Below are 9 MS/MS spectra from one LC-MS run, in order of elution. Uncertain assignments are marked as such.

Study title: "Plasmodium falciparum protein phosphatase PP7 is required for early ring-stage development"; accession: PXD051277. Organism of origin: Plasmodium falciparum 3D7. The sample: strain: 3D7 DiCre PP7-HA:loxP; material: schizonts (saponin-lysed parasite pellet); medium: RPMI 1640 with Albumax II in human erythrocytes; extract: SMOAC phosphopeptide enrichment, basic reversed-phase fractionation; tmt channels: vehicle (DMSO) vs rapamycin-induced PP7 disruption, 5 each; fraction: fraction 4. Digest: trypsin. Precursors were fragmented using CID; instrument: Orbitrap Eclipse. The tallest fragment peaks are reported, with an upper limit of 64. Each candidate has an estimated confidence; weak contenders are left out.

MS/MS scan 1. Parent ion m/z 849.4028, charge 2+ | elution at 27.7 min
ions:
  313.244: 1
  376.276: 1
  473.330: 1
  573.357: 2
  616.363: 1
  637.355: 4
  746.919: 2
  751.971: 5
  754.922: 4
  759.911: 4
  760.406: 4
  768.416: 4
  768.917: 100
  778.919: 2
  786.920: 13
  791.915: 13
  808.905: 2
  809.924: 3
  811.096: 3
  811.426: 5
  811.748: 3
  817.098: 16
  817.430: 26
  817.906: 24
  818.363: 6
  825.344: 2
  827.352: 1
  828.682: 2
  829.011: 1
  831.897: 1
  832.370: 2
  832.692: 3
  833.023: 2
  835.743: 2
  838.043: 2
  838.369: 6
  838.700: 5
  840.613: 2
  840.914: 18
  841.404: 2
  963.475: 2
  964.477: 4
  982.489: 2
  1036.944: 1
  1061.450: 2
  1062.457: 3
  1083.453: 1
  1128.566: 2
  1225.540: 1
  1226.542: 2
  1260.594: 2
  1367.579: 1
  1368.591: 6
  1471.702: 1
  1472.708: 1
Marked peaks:
376.276  y1
637.355  y3
1367.579  y8
616.363  b3
1061.450  b6
573.357  y3-CH4SO
963.475  b6-H3PO4
1062.457  b6 13C
Top hit: (+229.16)-TRES(+79.97)YDM(+15.99)NK(+229.16) 85%; alternatively other 15%
Elemental formula: C62[13C]8H115N16[15N]2O26PS | Taxon: Plasmodium falciparum | Order not fixed by the main ion series: R2-E3, S4-D6, M7-N8

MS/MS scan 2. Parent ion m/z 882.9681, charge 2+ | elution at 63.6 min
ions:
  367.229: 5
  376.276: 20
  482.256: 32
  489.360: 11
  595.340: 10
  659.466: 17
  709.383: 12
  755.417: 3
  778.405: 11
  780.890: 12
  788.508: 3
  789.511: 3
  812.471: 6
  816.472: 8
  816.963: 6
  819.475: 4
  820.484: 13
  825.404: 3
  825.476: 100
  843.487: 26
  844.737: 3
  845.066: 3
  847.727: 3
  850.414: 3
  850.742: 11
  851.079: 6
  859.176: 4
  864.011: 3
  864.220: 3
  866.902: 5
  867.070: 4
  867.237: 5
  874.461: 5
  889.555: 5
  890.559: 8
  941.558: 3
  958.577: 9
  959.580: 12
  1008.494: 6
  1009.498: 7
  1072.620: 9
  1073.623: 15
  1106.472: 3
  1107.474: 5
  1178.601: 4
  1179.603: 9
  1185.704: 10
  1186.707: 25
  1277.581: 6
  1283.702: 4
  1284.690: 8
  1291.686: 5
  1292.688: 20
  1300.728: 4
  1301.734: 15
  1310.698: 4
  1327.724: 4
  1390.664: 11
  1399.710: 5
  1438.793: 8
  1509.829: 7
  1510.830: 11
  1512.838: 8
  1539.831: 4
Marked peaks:
376.276  y1
489.360  y2
659.466  y4
788.508  y5
889.555  y6
367.229  b1
482.256  b2
595.340  b3
709.383  b4
1106.472  b7
958.577  y7-H3PO4
1072.620  y8-H3PO4
1185.704  y9-H3PO4
1300.728  y10-H3PO4
778.405  b5-H3PO4
1008.494  b7-H3PO4
1178.601  b9-H3PO4
1291.686  b10-H3PO4
874.461  p-NH3++
1009.498  b7-H3PO4 13C
Top hit: (+229.16)-HDINS(+79.97)TEGIIK(+229.16) 99%
Elemental formula: C68[13C]8H128N17[15N]2O26P | Taxon: Plasmodium falciparum | Order not fixed by the main ion series: G8-I9

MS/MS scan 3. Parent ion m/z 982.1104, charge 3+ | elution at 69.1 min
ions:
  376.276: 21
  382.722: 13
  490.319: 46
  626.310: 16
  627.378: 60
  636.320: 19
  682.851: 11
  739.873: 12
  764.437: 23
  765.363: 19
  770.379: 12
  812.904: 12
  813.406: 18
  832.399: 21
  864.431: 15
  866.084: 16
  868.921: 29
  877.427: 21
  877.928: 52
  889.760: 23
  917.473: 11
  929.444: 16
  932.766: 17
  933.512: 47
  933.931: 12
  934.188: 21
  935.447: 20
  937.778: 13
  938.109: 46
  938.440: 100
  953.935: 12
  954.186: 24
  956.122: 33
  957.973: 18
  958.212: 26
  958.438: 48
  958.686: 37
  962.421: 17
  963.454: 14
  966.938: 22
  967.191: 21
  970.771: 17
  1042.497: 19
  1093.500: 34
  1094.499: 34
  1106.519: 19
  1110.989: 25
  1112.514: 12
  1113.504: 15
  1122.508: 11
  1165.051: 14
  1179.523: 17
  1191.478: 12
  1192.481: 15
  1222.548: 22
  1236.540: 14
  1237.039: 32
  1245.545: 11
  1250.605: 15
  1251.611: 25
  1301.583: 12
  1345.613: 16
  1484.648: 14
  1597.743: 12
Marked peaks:
376.276  y1
490.319  y2
627.378  y3
764.437  y4
382.722  y4++
1250.605  y8
812.904  y11++
877.427  y12++
1191.478  b8
868.921  y12-NH3++
636.320  b4-H3PO4
765.363  b5-H3PO4
864.431  b6-H3PO4
1093.500  b8-H3PO4
1222.548  b9-H3PO4
813.406  y11++ 13C
1094.499  b8-H3PO4 13C
1192.481  b8 13C
Top hit: (+229.16)-SSYS(+79.97)EVNDEFNINNEEHHNK(+229.16) 60%; alternatively (+229.16)-S(+79.97)SYSEVNDEFNINNEEHHNK(+229.16) 20%; alternatively (+229.16)-SS(+79.97)YSEVNDEFNINNEEHHNK(+229.16) 15%
The peaks do not settle the modification site.
Taxon: Plasmodium falciparum

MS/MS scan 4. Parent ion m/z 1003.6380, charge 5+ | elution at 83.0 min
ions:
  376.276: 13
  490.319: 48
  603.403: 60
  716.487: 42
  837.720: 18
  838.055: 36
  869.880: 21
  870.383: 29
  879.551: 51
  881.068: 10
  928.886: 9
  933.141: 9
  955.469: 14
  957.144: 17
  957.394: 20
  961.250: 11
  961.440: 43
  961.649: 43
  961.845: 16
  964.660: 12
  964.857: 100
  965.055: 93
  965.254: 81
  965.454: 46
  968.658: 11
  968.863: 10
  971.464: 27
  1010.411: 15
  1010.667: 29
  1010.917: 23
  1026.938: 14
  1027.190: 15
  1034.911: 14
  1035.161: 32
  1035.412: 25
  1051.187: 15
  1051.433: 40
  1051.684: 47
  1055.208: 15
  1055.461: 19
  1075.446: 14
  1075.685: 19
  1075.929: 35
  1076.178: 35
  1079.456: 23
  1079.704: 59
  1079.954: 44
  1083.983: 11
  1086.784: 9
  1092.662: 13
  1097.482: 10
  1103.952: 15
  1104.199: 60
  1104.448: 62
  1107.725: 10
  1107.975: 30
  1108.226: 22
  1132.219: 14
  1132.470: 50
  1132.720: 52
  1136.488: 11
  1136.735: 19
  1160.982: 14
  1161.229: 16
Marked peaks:
376.276  y1
490.319  y2
603.403  y3
716.487  y4
879.551  y5
1092.662  y7
869.880  b12++
837.720  b17+++
838.055  b17+++ 13C
870.383  b12++ 13C
Top hit: (+229.16)-NYNMEVDRNEEDNK(+229.16)GEDES(+79.97)DT(+79.97)HDEHGEDNVYLLNK(+229.16) 50%; alternatively (+229.16)-NY(+79.97)NMEVDRNEEDNK(+229.16)GEDES(+79.97)DTHDEHGEDNVYLLNK(+229.16) 5%; alternatively other 45%
The peaks do not settle the modification site.

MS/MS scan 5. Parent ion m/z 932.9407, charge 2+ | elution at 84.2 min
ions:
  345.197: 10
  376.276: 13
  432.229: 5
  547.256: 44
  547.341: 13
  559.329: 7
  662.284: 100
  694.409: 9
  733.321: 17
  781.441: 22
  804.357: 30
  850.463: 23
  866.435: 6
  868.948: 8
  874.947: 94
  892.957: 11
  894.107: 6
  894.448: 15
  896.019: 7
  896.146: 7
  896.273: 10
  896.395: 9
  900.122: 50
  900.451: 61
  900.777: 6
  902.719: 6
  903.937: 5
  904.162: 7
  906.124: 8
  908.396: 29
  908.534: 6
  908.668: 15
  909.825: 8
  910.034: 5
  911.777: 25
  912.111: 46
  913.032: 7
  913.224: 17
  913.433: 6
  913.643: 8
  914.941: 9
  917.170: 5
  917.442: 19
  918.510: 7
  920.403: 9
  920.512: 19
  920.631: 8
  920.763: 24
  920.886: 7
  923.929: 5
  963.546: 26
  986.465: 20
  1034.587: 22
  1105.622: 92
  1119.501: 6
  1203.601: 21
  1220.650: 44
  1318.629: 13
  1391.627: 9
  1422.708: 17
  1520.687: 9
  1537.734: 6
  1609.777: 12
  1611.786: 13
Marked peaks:
376.276  y1
547.341  y3
694.409  y4
781.441  y5
1203.601  y9
1318.629  y10
1520.687  y12
345.197  b1
432.229  b2
547.256  b3
662.284  b4
733.321  b5
804.357  b6
917.442  b7
850.463  y6-H3PO4
963.546  y7-H3PO4
1034.587  y8-H3PO4
1105.622  y9-H3PO4
1220.650  y10-H3PO4
1422.708  y12-H3PO4
986.465  b8-H3PO4
1391.627  b12-H3PO4
923.929  p-H2O++
Top hit: (+229.16)-DSDDAALS(+79.97)SFGNK(+229.16) 98%
Elemental formula: C70[13C]8H124N17[15N]2O31P | Taxon: Plasmodium falciparum | Order not fixed by the main ion series: G11-N12

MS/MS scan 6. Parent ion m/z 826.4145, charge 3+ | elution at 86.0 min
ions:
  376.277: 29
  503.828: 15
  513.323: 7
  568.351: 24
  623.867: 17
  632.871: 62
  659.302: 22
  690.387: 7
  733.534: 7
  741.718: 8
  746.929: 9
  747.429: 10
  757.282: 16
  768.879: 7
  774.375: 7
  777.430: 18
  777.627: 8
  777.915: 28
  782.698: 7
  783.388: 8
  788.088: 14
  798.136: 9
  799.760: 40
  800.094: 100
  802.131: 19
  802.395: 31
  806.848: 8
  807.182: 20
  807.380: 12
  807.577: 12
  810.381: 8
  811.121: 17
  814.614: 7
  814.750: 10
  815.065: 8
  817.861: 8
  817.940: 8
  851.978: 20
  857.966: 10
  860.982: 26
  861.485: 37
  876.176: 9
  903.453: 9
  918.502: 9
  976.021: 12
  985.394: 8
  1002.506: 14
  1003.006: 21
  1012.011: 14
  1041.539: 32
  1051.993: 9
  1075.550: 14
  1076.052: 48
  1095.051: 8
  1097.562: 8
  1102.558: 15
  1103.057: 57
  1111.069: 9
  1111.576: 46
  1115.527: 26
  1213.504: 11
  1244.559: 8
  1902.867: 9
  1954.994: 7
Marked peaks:
376.277  y1
733.534  y2
503.828  y4++
568.351  y5++
632.871  y6++
690.387  y7++
746.929  y8++
860.982  y10++
918.502  y11++
757.282  b4
985.394  b6
1213.504  b8
623.867  y6-H2O++
851.978  y10-H2O++
659.302  b4-H3PO4
1115.527  b8-H3PO4
1244.559  b9-H3PO4
1002.506  b13-H3PO4++
747.429  y8++ 13C
861.485  y10++ 13C
1003.006  b13-H3PO4++ 13C
Top hit: (+229.16)-S(+79.97)MNDEVLDEEC(+57.02)IK(+229.16)K(+229.16) 99%
Elemental formula: C93[13C]12H177N21[15N]3O37PS2 | Taxon: Plasmodium falciparum | Order not fixed by the main ion series: S1-N3, E5-V6, C11-I12

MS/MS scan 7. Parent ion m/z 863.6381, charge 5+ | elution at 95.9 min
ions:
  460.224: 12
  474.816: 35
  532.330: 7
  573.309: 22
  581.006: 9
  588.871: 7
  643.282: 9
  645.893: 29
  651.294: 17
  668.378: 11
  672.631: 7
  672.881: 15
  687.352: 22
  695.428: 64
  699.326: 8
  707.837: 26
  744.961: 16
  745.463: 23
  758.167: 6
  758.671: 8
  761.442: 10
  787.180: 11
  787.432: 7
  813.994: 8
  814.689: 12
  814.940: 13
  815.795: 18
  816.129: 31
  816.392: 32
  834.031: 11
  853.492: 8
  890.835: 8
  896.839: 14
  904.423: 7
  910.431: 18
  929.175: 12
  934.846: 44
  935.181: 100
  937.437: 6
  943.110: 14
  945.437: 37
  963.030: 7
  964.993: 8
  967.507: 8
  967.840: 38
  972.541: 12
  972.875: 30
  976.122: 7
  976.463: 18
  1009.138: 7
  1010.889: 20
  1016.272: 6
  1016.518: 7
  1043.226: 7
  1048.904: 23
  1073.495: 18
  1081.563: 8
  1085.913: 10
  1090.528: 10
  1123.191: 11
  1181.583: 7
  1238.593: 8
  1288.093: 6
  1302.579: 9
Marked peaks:
474.816  y4++
532.330  y5++
588.871  y6++
645.893  y7++
695.428  y8++
744.961  y9++
581.006  y11+++
967.507  y18+++
460.224  b2
573.309  b3
687.352  b4
816.392  b5
945.437  b6
1073.495  b7
963.030  y13-H3PO4++
1238.593  b17-H3PO4++
745.463  y9++ 13C
Top hit: (+229.16)-DDINEEQNNIDEIYK(+229.16)S(+79.97)DDHVVNLDNTK(+229.16)K(+229.16) 98%
Elemental formula: C170[13C]16H298N43[15N]4O67P | Taxon: Plasmodium falciparum | Order not fixed by the main ion series: D1-D2, N8-I10, D11-D17, D18-H19, N25-K28

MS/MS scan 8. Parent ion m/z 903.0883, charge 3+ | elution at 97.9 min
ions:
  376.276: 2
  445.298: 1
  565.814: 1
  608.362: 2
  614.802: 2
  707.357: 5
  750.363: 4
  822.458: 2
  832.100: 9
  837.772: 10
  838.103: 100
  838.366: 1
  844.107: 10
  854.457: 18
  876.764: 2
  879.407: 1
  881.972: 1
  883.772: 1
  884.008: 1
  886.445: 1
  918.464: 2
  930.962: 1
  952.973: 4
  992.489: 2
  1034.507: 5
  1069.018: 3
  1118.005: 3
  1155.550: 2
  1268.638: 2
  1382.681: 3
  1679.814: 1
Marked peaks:
376.276  y1
750.363  b5
879.407  b6
992.489  b7
1155.550  b8
1268.638  b9
1382.681  b10
445.298  y2-H3PO4
608.362  y3-H3PO4
Top hit: (+229.16)-AYGNDELYLNPAQRS(+79.97)YS(+79.97)K(+229.16) 90%
Elemental formula: C108[13C]8H179N27[15N]2O41P2 | Taxon: Plasmodium falciparum | Order not fixed by the main ion series: A1-D5, P11-S17

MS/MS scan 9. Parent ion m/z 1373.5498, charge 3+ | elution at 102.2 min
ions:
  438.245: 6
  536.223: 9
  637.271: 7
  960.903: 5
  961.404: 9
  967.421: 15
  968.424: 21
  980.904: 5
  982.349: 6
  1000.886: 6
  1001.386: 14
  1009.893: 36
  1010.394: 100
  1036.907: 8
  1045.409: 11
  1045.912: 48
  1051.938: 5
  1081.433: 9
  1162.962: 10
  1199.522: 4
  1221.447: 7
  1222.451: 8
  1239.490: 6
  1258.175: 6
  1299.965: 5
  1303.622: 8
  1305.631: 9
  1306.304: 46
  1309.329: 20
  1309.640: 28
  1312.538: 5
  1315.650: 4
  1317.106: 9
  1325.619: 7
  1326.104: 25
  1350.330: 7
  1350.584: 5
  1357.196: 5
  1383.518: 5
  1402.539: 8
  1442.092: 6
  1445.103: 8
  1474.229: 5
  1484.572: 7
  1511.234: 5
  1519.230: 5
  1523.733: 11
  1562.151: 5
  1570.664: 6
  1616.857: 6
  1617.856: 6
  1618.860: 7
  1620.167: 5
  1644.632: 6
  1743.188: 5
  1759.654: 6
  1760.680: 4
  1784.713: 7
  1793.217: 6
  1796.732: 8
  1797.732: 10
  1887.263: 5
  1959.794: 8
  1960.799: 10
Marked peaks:
536.223  y4
637.271  y5
982.349  y8
1009.893  y16++
1045.409  y17++
438.245  y4-H3PO4
1221.447  y10-NH3
1383.518  y11-H2O
960.903  y16-H3PO4++
1000.886  y16-H2O++
1001.386  y16-NH3++
961.404  y16-H3PO4++ 13C
1222.451  y10-NH3 13C
Top hit: (+42.01)-GSYGM(+15.99)DVDDAYLHQGQYAAPYDNQYQQDDDTPS(+79.97)PR 60%; alternatively other 40%